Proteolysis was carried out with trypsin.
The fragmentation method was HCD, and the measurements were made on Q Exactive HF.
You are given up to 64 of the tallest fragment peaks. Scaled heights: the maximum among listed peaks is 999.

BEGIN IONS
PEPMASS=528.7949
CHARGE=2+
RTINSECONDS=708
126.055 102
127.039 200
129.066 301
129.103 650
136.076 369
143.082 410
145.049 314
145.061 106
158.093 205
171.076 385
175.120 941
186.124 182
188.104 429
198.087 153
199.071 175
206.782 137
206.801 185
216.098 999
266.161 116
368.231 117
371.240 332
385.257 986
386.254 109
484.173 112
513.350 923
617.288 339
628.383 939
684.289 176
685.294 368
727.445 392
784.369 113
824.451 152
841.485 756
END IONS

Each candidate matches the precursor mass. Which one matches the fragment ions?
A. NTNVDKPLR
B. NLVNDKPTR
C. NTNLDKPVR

The answer is NTNVDKPLR, option A. b and y ion matches: 7 for A, 1 for B and 5 for C.

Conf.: 99%
Ions assigned: 216.098: b2+, 385.257: y3+, 175.120: y1+, 628.383: y5+, 513.350: y4+, 841.485: y7+, 188.104: a2+, 727.445: y6+, 158.093: y1-NH3+, 199.071: b2-NH3+, 198.087: b2-H2O+, 824.451: y7-NH3+, 368.231: y3-NH3+